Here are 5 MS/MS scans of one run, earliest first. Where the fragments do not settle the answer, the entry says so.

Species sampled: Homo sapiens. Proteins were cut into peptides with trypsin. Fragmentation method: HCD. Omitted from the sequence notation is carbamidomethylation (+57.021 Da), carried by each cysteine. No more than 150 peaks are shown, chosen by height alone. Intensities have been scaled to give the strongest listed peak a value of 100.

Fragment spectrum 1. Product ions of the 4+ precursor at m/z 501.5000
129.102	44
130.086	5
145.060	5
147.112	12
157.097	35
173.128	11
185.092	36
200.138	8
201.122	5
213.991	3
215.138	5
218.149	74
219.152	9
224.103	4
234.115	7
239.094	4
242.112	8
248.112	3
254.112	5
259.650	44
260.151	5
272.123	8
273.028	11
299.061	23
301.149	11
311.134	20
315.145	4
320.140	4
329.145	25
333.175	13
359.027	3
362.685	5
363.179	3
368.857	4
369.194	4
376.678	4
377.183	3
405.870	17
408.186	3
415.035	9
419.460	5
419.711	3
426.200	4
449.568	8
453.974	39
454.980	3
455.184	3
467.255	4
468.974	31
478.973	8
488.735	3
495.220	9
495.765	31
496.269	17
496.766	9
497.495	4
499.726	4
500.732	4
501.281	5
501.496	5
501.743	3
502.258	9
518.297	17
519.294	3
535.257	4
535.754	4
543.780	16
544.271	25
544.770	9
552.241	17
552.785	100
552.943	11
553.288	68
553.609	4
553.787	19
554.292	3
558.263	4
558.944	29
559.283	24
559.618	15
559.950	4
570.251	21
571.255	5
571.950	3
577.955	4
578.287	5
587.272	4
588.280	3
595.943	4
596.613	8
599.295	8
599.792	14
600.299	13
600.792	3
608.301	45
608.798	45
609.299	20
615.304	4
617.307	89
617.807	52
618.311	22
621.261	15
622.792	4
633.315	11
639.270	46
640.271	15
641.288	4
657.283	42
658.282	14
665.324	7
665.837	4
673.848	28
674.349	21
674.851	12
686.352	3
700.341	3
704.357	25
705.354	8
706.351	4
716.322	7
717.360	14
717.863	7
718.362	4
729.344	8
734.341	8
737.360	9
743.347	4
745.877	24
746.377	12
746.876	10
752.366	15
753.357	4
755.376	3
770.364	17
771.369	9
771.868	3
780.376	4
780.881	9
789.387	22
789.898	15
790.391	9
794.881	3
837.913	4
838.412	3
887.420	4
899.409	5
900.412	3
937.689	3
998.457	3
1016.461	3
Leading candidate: SPSGPSGSLENGTKADGKDAK
P(correct): 0.80
Lower-ranked matches: PSSGPSGSLENGTKADGKDAK 0.10
These differ by one swap of neighbours.
Labelled peaks, taking the likeliest candidate:
mz,ion
147.112,y1
218.149,y2
333.175,y3
518.297,y5
259.650,y5(2+)
633.315,y6
704.357,y7
467.255,y9(2+)
495.765,y10(2+)
552.785,y11(2+)
368.857,y11(3+)
617.307,y12(2+)
673.848,y13(2+)
449.568,y13(3+)
717.360,y14(2+)
745.877,y15(2+)
789.387,y16(2+)
837.913,y17(2+)
558.944,y17(3+)
577.955,y18(3+)
185.092,b2
272.123,b3
329.145,b4
426.200,b5
570.251,b7
657.283,b8
770.364,b9
899.409,b10
743.347,b16(2+)
595.943,b19(3+)
129.102,y1-18
130.086,y1-17
200.138,y2-18
201.122,y2-17
615.304,y6-18
686.352,y7-18
543.780,y11-18(2+)
544.271,y11-17(2+)
608.301,y12-18(2+)
608.798,y12-17(2+)
665.324,y13-17(2+)
737.360,y15-17(2+)
780.376,y16-18(2+)
780.881,y16-17(2+)
254.112,b3-18
311.134,b4-18
408.186,b5-18
495.220,b6-18
552.241,b7-18
639.270,b8-18
752.366,b9-18
734.341,b16-18(2+)
157.097,a2
301.149,a4
501.496,p(4+)
145.060,SG internal
224.103,PSG-18 internal
242.112,PSG internal
219.152,y2+i
260.151,y5(2+)+i
369.194,y11(3+)+i
496.269,y10(2+)+i
496.766,y10(2+)+2i
501.743,p(4+)+i
544.770,y11-17(2+)+i
553.288,y11(2+)+i
553.787,y11(2+)+2i
554.292,y11(2+)+3i
559.283,y17(3+)+i
559.618,y17(3+)+2i
559.950,y17(3+)+3i
571.255,b7+i
578.287,y18(3+)+i
609.299,y12-17(2+)+i
617.807,y12(2+)+i
618.311,y12(2+)+2i
640.271,b8-18+i
658.282,b8+i
674.349,y13(2+)+i
674.851,y13(2+)+2i
705.354,y7+i
706.351,y7+2i
717.863,y14(2+)+i
718.362,y14(2+)+2i
746.377,y15(2+)+i
746.876,y15(2+)+2i
771.369,b9+i
838.412,y17(2+)+i
900.412,b10+i

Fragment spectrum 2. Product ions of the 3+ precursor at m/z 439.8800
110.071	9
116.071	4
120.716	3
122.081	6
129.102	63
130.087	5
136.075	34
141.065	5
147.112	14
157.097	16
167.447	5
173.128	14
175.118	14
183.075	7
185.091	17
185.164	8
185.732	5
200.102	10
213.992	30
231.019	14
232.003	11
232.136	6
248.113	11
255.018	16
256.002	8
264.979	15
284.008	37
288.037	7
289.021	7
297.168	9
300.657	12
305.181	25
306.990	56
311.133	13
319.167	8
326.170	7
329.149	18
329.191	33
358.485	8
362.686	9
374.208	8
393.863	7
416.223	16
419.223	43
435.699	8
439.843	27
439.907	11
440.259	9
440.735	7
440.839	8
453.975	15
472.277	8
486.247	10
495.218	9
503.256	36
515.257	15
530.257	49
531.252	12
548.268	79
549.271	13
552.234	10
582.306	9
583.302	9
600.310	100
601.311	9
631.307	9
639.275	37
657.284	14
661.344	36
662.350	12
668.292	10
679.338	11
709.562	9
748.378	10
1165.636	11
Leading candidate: SPSGPSGSLENGTK
P(correct): 0.99
PTMs: none; Mass error: -2.0 ppm; Matched intensity: 39%; Bonds covered: 8 of 13; Order not fixed by the main ion series: S1-P2, S3-G4, P5-G7, G12-T13
Labelled peaks:
mz,ion
147.112,y1
305.181,y3
419.223,y4
548.268,y5
661.344,y6
748.378,y7
185.091,b2
329.149,b4
657.284,b8
129.102,y1-18
130.087,y1-17
116.071,y2-17(2+)
530.257,y5-18
486.247,y10-18(2+)
311.133,b4-18
495.218,b6-18
552.234,b7-18
639.275,b8-18
157.097,a2
549.271,y5+i
662.350,y6+i

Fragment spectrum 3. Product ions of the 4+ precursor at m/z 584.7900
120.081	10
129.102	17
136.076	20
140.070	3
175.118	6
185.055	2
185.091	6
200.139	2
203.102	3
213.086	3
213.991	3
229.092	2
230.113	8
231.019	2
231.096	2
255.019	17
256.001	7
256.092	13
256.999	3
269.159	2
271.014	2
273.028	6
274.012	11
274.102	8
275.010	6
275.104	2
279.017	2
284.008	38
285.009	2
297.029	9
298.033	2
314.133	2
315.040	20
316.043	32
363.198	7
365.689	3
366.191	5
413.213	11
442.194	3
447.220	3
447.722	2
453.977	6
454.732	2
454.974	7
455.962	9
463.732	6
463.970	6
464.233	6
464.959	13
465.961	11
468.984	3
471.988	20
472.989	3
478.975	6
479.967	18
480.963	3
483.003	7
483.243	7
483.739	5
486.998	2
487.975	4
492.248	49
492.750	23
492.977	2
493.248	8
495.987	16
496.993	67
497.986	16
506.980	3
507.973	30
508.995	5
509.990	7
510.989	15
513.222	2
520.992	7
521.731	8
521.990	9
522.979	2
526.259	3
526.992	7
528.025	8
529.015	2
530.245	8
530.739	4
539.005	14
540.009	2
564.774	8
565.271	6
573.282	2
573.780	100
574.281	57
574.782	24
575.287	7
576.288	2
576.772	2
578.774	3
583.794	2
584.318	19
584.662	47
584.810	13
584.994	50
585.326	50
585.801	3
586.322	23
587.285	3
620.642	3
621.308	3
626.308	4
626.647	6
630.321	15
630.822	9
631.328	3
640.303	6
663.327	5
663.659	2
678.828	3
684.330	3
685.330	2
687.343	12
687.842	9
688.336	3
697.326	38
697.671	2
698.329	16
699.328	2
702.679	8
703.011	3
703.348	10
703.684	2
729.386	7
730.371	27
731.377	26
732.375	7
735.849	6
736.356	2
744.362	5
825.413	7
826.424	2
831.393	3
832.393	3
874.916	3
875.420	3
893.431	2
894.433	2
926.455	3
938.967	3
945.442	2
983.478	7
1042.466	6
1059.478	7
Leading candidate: ETTQKNFNNLYGTKGNYTSR
P(correct): 0.90
PTMs: none; Mass error: +5.0 ppm; Matched intensity: 39%; Bonds covered: 15 of 19; Order not fixed by the main ion series: E1-T2, T3-Q4, N6-F7, T18-S19
Labelled peaks:
mz,ion
175.118,y1
363.198,y3
526.259,y4
640.303,y5
697.326,y6
825.413,y7
413.213,y7(2+)
926.455,y8
463.732,y8(2+)
983.478,y9
492.248,y9(2+)
573.780,y10(2+)
630.321,y11(2+)
687.343,y12(2+)
744.362,y13(2+)
874.916,y15(2+)
938.967,y16(2+)
626.308,y16(3+)
702.679,y18(3+)
231.096,b2
454.732,y8-18(2+)
483.243,y9-18(2+)
564.774,y10-18(2+)
621.308,y11-18(2+)
678.828,y12-17(2+)
735.849,y13-17(2+)
213.086,b2-18
314.133,b3-18
442.194,b4-18
684.330,b6-18
831.393,b7-18
945.442,b8-18
1059.478,b9-18
530.245,b9-18(2+)
530.739,b9-17(2+)
587.285,b10-17(2+)
203.102,a2
120.081,imm. F
136.076,imm. Y
464.233,y8(2+)+i
492.750,y9(2+)+i
493.248,y9(2+)+2i
565.271,y10-18(2+)+i
574.281,y10(2+)+i
574.782,y10(2+)+2i
575.287,y10(2+)+3i
626.647,y16(3+)+i
630.822,y11(2+)+i
631.328,y11(2+)+2i
685.330,b6-18+i
687.842,y12(2+)+i
698.329,y6+i
699.328,y6+2i
703.011,y18(3+)+i
736.356,y13-17(2+)+i
832.393,b7-18+i
875.420,y15(2+)+i

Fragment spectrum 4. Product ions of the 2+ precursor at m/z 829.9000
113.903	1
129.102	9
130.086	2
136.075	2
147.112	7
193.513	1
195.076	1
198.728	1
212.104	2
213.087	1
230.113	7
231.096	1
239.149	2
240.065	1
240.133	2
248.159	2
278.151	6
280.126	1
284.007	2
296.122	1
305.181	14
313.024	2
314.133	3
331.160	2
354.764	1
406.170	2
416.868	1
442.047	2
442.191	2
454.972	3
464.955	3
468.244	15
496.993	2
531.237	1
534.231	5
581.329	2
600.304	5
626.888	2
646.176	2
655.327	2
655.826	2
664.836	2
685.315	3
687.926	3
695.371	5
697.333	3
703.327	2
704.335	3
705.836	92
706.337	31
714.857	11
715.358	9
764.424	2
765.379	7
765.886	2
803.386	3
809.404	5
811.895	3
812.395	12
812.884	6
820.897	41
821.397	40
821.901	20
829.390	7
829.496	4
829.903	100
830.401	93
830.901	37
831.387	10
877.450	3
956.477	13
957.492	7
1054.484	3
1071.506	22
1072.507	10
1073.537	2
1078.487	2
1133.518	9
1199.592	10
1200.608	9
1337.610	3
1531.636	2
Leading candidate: ETTQKN(deam)FNNLYGTK
P(correct): 0.99
PTMs: deamidation on N6; Mass error: -5.6 ppm; Matched intensity: 67%; Bonds covered: 12 of 13; Order not fixed by the main ion series: T3-Q4
Labelled peaks:
mz,ion
147.112,y1
248.159,y2
305.181,y3
468.244,y4
581.329,y5
695.371,y6
809.404,y7
956.477,y8
1071.506,y9
1199.592,y10
600.304,y10(2+)
714.857,y12(2+)
765.379,y13(2+)
231.096,b2
703.327,b6
1078.487,b9
129.102,y1-18
130.086,y1-17
1054.484,y9-17
655.327,y11-18(2+)
213.087,b2-18
314.133,b3-18
442.191,b4-18
685.315,b6-18
1337.610,b11-17
820.897,p-18(2+)
829.903,p(2+)
212.104,TQ-18 internal
230.113,TQ internal
331.160,TTQ internal
136.075,imm. Y
655.826,y11-18(2+)+i
715.358,y12(2+)+i
765.886,y13(2+)+i
821.397,p-18(2+)+i
821.901,p-18(2+)+2i
830.401,p(2+)+i
830.901,p(2+)+2i
1072.507,y9+i

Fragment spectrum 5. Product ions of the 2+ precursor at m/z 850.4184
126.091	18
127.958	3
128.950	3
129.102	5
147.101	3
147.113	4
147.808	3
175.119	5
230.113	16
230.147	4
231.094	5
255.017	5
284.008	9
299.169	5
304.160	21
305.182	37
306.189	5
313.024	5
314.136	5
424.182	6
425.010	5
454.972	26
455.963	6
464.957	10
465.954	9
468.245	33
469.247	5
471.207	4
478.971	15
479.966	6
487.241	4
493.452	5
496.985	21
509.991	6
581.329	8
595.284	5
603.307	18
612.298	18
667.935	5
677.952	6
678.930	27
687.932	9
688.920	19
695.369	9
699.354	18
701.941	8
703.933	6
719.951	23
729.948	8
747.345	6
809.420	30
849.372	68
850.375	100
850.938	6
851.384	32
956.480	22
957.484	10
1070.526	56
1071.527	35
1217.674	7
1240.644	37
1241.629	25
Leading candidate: ETTQK(ac)NFNNLYGTK
P(correct): 0.99
PTMs: acetylation on K5; Mass error: +0.5 ppm; Matched intensity: 36%; Bonds covered: 10 of 13; Order not fixed by the main ion series: E1-T2, T3-Q4, G12-T13
Labelled peaks:
mz,ion
147.113,y1
305.182,y3
468.245,y4
581.329,y5
695.369,y6
809.420,y7
956.480,y8
1070.526,y9
1240.644,y10
231.094,b2
129.102,y1-18
230.147,y2-18
314.136,b3-18
612.298,b5-18
126.091,imm. K(ac)-17
469.247,y4+i
957.484,y8+i
1071.527,y9+i